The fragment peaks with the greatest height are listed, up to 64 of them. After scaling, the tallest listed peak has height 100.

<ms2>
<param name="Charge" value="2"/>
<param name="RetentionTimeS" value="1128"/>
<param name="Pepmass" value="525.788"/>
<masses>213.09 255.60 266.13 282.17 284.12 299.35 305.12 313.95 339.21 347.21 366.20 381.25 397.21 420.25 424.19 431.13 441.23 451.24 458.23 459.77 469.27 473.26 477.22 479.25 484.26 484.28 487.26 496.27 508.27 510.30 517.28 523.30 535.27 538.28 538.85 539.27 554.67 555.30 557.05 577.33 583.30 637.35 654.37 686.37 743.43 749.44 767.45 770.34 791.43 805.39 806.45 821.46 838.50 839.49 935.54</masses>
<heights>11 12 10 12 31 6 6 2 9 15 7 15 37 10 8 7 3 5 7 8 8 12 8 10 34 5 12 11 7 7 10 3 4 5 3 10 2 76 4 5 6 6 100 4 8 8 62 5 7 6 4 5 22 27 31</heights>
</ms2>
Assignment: DPALVAHTAR [0.99]
Formula: C45H75N15O14
Share of listed intensity explained: 65%
Bonds covered: 7 of 9
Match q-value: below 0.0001
Protein match: Conserved hypothetical membrane protein (CCNA_02992, A0A0H3CB56)
Observed mass: 1049.561 Da
Order not shown by the fragments: T8-R10
Peak identities:
* 347.21 = y3
* 484.26 = y4
* 555.30 = y5
* 654.37 = y6
* 767.45 = y7
* 838.50 = y8
* 935.54 = y9
* 213.09 = b2
* 284.12 = b3
* 397.21 = b4
* 496.27 = b5
* 538.28 = y5-NH3
* 637.35 = y6-NH3
* 749.44 = y7-H2O
* 821.46 = y8-NH3
* 459.77 = y9-NH3 2+
* 686.37 = b7-H2O
* 517.28 = prec-NH3 2+
* 381.25 = internal PALV

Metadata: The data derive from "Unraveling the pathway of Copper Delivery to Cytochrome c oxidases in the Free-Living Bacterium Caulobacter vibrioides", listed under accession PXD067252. This one is from Caulobacter vibrioides NA1000. Sample conditions: strain: NA1000; material: whole cells. The protease used was trypsin. The mass spectrometer used for acquisition was timsTOF Pro.